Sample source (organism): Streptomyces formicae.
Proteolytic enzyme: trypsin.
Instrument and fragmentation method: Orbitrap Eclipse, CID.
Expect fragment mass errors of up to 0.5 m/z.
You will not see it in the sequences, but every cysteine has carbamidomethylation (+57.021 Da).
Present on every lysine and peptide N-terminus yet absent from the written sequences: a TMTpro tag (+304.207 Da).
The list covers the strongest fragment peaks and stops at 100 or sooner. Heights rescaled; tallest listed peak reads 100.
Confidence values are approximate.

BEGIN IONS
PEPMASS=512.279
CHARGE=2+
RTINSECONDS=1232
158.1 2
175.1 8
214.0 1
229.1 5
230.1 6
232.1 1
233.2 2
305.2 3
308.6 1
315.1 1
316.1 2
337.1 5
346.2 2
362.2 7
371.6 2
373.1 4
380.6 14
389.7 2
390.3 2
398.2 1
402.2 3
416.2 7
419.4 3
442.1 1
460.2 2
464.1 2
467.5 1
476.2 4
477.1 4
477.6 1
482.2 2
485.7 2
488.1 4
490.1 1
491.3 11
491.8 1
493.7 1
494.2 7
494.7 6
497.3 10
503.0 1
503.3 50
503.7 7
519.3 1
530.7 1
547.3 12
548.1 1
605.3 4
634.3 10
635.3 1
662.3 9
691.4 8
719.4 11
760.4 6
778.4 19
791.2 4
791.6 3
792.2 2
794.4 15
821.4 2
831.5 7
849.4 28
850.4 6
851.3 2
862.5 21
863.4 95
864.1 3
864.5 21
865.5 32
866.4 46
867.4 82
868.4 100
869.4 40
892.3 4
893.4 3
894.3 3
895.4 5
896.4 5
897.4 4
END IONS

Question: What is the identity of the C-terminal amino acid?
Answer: Arginine, symbol R.

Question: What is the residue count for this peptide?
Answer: The peptide is 9 residues long.

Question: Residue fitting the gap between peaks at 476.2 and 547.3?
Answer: Between the peaks lies a gap of 71.1, matching alanine (A), for which the residue mass is 71.0.

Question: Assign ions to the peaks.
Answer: y1-NH3 (158.1); y1 (175.1); y2-NH3 (229.1); b1 (362.2); y4 (390.3); b2 (419.4); b3 (476.2); prec-H2O²⁺ (503.3); b4 (547.3); y7 (605.3); b5 (634.3); b5 M+1 (635.3); y8 (662.3); b6 (691.4); b7-H2O (760.4); b7 (778.4); b8-H2O (831.5); b8 (849.4); b8 M+1 (850.4)

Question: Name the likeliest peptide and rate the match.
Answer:
* GGGASGSAR, probability 0.99

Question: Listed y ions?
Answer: y1, y4, y7 and y8.

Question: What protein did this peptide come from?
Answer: Myo-inositol 2-dehydrogenase (KY5_0161c, A0A291Q0G0), residues 394 to 402.

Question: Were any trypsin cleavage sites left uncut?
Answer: Missed cleavages: none.